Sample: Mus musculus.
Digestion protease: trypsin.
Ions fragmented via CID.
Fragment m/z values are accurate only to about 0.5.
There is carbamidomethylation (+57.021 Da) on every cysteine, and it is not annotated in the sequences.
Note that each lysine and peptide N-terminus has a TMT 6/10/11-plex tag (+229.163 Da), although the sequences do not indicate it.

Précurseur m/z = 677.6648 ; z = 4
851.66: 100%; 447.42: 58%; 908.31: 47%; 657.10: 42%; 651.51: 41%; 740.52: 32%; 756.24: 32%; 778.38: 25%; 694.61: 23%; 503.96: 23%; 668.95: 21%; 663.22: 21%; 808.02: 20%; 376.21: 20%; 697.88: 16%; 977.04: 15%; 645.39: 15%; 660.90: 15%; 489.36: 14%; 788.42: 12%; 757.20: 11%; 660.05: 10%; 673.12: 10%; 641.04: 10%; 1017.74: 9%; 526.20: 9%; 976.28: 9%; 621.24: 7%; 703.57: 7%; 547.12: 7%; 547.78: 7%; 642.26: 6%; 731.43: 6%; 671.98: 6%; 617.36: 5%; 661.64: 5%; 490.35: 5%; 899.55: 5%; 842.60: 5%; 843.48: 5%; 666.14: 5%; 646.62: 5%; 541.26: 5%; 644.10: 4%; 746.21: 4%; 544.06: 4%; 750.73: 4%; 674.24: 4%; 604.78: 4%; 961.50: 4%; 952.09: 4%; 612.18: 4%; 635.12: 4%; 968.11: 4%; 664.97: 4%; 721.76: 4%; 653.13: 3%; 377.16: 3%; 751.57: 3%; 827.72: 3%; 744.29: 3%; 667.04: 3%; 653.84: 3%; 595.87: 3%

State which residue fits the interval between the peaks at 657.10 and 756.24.
Gap of 99.14 observed, consistent with residue mass 99.07 for valine (V).

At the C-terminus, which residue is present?
K (lysine).

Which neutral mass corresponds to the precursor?
2706.630 Da [(m/z − 1.00728) × 4].

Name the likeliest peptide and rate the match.
ISNIVHISNLVRPFTLGQLK
Posterior probability: 0.99
Other possibilities: none

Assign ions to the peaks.
y1 = 376.21, y2 = 489.36, y3 = 617.36, y10^2+ = 694.61, y12^2+ = 808.02, y13^2+ = 851.66, y14^2+ = 908.31, y15^2+ = 977.04, y15^3+ = 651.51, b3 = 544.06, b4 = 657.10, b5 = 756.24, b6^2+ = 447.42, b7^2+ = 503.96, b10^2+ = 660.90, b12^2+ = 788.42, b15^3+ = 641.04, b17^3+ = 697.88, b18^3+ = 740.52, b19^3+ = 778.38, b3-18 or b12^3+ = 526.20, y1 13C = 377.16, y2 13C = 490.35, b5 13C = 757.20

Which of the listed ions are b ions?
b3, b4, b5, b6, b7, b10, b12, b15, b17, b18 and b19.

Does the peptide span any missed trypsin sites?
Missed sites: 0.

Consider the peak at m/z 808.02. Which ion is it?
The peak at m/z 808.02 comes from y12^2+, that is, the last 12 residues (NLVRPFTLGQLK), charge 2+.

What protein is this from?
Apoptotic chromatin condensation inducer in the nucleus (Acin1, Q9JIX8), residues 1009 to 1028.